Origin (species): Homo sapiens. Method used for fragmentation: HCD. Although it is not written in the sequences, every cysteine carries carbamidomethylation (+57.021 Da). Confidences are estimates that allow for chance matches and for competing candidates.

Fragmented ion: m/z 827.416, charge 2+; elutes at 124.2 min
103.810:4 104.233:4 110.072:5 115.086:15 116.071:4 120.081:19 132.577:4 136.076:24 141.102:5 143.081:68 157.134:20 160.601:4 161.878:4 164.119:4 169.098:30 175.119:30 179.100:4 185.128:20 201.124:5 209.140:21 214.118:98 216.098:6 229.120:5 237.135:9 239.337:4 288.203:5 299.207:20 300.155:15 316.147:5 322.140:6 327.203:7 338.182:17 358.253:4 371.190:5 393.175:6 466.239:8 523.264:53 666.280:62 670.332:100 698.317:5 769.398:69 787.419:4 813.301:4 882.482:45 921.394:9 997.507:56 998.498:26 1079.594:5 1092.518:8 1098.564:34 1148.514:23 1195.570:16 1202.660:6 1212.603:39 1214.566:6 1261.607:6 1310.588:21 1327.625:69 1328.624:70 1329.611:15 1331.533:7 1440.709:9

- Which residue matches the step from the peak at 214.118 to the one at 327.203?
  For a gap of 113.085, the match is leucine or isoleucine (L/I), with residue mass 113.084.

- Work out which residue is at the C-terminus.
  R, that is, arginine.

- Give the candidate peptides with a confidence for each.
  AAALDNTDLVFGQYR
Match probability: 0.99

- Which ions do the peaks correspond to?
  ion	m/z
a2	115.09
imm(F)	120.08
imm(Y)	136.08
b2	143.08
internal AL-CO	157.13
y1	175.12
internal AL	185.13
internal LD-CO	201.12
b3	214.12
internal NT	216.10
internal LD	229.12
a4	299.21
internal ALD	300.16
b4	327.20
y2	338.18
internal AALD	371.19
y3	466.24
y4	523.26
y5	670.33
y6	769.40
y7	882.48
y8	997.51
y9	1098.56
y10-NH3	1195.57
y10	1212.60
y11-NH3	1310.59
y11	1327.63
y11 isotope	1328.62
y12	1440.71